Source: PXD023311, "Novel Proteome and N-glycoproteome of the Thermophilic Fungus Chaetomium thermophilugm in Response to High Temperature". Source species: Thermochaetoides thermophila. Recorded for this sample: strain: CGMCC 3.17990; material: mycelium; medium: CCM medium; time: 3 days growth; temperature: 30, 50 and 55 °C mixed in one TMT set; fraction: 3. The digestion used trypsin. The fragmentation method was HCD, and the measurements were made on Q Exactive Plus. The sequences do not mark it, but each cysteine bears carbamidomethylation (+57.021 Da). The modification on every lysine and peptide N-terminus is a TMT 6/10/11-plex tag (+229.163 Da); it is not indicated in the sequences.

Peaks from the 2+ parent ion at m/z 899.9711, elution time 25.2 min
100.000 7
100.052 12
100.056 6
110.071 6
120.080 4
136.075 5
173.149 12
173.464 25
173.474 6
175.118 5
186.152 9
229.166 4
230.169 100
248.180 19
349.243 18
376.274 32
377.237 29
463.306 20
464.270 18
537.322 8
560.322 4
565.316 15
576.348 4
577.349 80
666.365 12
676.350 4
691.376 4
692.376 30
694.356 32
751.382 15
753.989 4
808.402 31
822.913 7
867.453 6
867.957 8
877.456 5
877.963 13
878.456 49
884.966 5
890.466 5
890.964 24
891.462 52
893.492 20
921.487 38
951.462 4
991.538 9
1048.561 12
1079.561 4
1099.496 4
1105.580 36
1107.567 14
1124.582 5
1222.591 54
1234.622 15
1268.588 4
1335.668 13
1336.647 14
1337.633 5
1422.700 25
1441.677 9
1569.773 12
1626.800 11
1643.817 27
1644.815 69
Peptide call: FSTEGGIWDNSK (99%)
Modifications: only the fixed ones; Formula: C75[13C]8H125N17[15N]2O25; Theoretical neutral mass: 1797.9303 Da; Mass error: -1.5 ppm; Explained intensity: 70%; Protein: Monooxygenase-like protein (CTHT_0026860, G0S6U0); Protein's organism: Chaetomium thermophilum; Precursor neutral mass: 1797.928 Da; Order taken from the database: none
Labelled peaks: 376.274 y1+, 463.306 y2+, 577.349 y3+, 692.376 y4+, 878.456 y5+, 991.538 y6+, 1048.561 y7+, 1105.580 y8+, 1234.622 y9+, 1335.668 y10+, 1422.700 y11+, 377.237 b1+, 464.270 b2+, 565.316 b3+, 694.356 b4+, 751.382 b5+, 808.402 b6+, 921.487 b7+, 1107.567 b8+, 1222.591 b9+, 560.322 y3-NH3+, 676.350 b4-H2O+, 349.243 a1+, 537.322 a3+, 666.365 a4+, 893.492 a7+, 890.964 p-H2O++, 891.462 p-NH3++, 120.080 immonium F, 230.169 whole tag